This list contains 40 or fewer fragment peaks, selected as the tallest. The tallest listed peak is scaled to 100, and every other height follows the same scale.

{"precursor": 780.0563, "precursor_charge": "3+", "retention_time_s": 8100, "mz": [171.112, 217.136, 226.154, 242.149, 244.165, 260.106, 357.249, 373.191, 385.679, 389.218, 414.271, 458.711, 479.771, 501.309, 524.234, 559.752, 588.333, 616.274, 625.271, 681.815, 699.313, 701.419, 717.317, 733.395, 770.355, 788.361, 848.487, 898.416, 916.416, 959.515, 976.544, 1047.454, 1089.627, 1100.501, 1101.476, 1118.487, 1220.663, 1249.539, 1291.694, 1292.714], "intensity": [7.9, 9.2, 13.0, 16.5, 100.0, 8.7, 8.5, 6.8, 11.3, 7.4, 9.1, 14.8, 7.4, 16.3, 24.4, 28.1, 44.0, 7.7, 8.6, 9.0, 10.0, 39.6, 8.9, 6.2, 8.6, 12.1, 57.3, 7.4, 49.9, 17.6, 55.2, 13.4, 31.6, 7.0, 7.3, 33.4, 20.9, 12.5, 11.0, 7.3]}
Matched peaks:
- 244.165: y2 +PK
- 357.249: y3 +L
- 414.271: y4 +G
- 501.309: y5 +S
- 588.333: y6 +S
- 701.419: y7 +I
- 848.487: y8 +F
- 976.544: y9 +Q
- 1089.627: y10 +L
- 1220.663: y11 +M
- 1291.694: y12 +A
- 171.112: b2 +VA
- 616.274: b6
- 717.317: b7 +T
- 788.361: b8 +A
- 916.416: b9 +Q
- 1047.454: b10 +M
- 1118.487: b11 +A
- 1249.539: b12 +M
- 226.154: y2-H2O
- 242.149: y5-H2O(2+)
- 959.515: y9-NH3
- 479.771: y9-H2O(2+)
- 699.313: b7-H2O
- 770.355: b8-H2O
- 898.416: b9-H2O
- 1101.476: b11-NH3
- 260.106: int(MQ)
- 373.191: int(MLQ)
- 389.218: int(LQF)
Best hit: VAMQDATAQMAMLQFISSGLPK, probability 99%
Modifications: none | Molecular formula: C101H168N26O31S3 | Matched intensity: 84% | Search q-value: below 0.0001 | Protein: Aconitate hydratase, mitochondrial (Aco2, A0A8C2QP39) | Protein's organism: Cricetulus griseus | Measured neutral mass: 2337.147 Da | Order not fixed by the main ion series: V1-A2, M3-A6, P21-K22

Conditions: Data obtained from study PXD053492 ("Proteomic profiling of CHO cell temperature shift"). The sample was taken from Cricetulus griseus. Digestion of the proteins employed trypsin. Spectra were acquired by HCD fragmentation; the instrument was Orbitrap Eclipse.